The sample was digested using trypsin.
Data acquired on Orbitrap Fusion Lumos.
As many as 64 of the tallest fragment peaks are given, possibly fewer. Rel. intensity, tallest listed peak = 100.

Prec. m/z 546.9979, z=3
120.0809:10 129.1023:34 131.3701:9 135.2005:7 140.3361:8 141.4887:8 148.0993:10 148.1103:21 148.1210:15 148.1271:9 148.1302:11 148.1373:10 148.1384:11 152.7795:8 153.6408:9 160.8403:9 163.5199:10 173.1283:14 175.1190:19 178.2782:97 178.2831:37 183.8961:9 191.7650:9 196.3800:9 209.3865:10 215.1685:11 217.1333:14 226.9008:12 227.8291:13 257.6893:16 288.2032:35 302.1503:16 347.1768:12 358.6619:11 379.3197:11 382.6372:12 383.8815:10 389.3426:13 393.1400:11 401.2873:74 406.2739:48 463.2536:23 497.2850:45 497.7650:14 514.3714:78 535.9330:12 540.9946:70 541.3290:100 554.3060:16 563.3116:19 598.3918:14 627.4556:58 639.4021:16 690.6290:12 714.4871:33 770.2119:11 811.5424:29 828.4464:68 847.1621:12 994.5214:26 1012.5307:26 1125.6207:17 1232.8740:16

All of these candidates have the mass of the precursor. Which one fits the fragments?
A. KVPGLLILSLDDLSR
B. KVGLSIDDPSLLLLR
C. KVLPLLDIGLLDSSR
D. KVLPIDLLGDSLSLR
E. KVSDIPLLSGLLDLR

Candidate B. Per candidate, the matched b and y ions number 1 for A, 15 for B, 1 for C, 2 for D and 2 for E.

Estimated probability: 0.99
Annotation: 175.1190 y1; 257.6893 y4²⁺; 288.2032 y2; 401.2873 y3; 406.2739 y7²⁺; 463.2536 b9²⁺; 497.7650 b10-H2O²⁺; 514.3714 y4; 540.9946 parent-H2O³⁺; 541.3290 parent-H2O³⁺+i; 554.3060 b11-H2O²⁺; 563.3116 b11²⁺; 598.3918 b6; 627.4556 y5; 714.4871 y6; 811.5424 y7; 828.4464 b8; 994.5214 b10-H2O; 1012.5307 b10; 1125.6207 b11